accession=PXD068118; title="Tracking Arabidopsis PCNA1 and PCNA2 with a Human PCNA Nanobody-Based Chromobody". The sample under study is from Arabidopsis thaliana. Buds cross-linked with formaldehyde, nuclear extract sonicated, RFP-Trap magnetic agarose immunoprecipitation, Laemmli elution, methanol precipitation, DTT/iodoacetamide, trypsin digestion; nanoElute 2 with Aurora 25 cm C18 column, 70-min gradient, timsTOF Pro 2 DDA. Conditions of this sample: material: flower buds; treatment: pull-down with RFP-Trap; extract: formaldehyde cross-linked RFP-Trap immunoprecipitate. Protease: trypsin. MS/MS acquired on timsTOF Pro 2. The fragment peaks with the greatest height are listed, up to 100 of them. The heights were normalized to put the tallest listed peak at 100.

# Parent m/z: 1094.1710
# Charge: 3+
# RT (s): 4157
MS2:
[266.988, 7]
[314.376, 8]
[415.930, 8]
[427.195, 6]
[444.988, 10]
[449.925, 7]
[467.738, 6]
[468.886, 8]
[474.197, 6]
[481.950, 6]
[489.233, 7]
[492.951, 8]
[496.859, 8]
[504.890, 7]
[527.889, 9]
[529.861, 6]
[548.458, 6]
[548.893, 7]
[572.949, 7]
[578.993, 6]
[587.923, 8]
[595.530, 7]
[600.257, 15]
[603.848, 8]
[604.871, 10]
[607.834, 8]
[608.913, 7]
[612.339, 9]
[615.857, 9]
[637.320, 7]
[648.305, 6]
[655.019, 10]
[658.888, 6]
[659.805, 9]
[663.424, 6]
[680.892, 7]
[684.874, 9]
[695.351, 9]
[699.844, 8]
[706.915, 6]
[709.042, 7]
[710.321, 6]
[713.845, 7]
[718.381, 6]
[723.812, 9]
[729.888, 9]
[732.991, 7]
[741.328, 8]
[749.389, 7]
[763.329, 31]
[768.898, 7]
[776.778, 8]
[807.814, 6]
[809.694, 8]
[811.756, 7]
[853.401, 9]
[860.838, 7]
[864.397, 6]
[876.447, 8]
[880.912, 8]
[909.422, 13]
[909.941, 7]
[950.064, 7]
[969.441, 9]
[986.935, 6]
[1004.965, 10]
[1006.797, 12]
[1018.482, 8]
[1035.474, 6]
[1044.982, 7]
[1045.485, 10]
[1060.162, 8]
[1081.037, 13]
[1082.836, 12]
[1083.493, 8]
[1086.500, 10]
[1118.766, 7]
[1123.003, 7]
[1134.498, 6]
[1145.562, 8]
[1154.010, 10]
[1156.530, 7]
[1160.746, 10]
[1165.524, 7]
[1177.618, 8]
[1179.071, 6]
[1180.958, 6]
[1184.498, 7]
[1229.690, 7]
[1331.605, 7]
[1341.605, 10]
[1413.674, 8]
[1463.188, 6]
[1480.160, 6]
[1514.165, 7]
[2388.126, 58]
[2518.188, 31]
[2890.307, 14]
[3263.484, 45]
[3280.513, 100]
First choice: none found